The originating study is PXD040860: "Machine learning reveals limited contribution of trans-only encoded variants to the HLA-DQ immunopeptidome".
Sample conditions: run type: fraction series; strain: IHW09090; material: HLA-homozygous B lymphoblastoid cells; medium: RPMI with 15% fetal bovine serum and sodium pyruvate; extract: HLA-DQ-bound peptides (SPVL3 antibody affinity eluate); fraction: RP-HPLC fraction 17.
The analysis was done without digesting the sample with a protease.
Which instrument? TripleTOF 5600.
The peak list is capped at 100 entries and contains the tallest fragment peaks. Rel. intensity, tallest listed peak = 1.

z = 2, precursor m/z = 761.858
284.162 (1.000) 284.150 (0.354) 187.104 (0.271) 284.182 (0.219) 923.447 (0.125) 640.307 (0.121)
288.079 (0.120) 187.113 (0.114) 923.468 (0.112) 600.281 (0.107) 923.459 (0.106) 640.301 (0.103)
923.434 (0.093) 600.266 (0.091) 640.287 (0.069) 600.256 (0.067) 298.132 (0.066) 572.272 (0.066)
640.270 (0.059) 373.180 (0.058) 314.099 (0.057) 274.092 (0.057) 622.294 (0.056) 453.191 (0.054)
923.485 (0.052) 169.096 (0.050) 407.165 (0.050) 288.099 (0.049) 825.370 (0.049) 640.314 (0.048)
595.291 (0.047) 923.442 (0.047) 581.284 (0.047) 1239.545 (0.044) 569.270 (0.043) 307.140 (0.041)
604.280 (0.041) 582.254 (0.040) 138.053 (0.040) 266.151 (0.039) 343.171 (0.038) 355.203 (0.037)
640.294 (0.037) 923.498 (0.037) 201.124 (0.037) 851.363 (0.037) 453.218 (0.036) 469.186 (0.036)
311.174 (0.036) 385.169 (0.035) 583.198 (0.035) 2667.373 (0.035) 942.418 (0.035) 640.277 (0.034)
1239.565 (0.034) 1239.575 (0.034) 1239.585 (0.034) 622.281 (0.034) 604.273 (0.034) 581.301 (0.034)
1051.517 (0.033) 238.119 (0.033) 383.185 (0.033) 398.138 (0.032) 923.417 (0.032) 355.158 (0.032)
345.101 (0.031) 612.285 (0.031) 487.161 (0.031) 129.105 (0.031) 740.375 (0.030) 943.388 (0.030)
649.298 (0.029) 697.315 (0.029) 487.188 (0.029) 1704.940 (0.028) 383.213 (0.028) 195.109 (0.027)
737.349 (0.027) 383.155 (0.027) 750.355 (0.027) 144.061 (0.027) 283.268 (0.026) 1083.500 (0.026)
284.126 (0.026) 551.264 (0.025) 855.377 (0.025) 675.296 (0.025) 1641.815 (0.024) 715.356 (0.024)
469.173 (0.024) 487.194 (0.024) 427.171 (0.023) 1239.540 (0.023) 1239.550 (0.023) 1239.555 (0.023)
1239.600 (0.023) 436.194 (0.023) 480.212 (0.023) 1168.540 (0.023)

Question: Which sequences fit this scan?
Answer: DGDIAGAPASSPEAPPA
Certainty: near certain, 99%

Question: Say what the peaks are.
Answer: 169.096 (y2-18), 187.104 (y2), 266.151 (y3-18), 284.162 (y3), 288.079 (b3), 355.203 (y4), 383.155 (b4-18), 572.272 (a7), 581.301 (y6), 582.254 (b7-18), 600.266 (b7), 697.315 (b8), 737.349 (y8-18), 750.355 (b9-18), 855.377 (b10), 923.447 (y10), 942.418 (b11), 1051.517 (y12), 1239.550 (b14)